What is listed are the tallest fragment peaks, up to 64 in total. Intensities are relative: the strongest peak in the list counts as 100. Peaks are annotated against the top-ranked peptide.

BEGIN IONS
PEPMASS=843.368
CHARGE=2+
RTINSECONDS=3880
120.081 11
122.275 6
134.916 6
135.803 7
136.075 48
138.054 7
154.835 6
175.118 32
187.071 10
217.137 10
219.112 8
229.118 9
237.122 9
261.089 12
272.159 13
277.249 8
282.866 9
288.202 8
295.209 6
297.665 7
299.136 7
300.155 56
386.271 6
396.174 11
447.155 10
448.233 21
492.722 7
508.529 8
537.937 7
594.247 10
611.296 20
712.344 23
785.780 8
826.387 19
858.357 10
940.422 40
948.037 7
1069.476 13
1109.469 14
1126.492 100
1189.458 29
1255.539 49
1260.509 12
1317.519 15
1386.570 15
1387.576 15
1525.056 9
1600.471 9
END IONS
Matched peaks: 136.075 Imm-Y | 175.118 y1 | 187.071 b2 | 229.118 int DI | 261.089 int ME | 272.159 a3 | 288.202 y2 | 300.155 b3 | 447.155 int MEGE | 448.233 y3 | 611.296 y4 | 712.344 y5 | 826.387 y6 | 940.422 y7 | 1069.476 y8 | 1109.469 y9-NH3 | 1126.492 y9 | 1255.539 y10 | 1386.570 y11 | 1387.576 y11 isotope
Potential peptides:
1) ADIMEGENNTYC(+57.02)IR (high)
PTMs: carbamidomethylation on C12
Monoisotopic mass: 1684.7185 Da
Intensity explained: 67%
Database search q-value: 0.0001
Protein match: Filamin A (flna, A0A671TIY6)
Protein positions: 2141-2154
Order not fixed by the main ion series: A1-D2
Further peaks fit a co-eluting peptide: FGYGASDETYMQC(+57.02)R, charge 2, m/z 842.84; its peaks: 594.247 y4 | 858.357 y6 | 1189.458 y9 | 1317.519 y11

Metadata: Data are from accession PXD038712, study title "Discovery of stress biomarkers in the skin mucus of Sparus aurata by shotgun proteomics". Species of origin: Sparus aurata. Sample conditions: material: skin mucus; treatment: hypoxia. Digested with trypsin. MS/MS acquired on Q Exactive.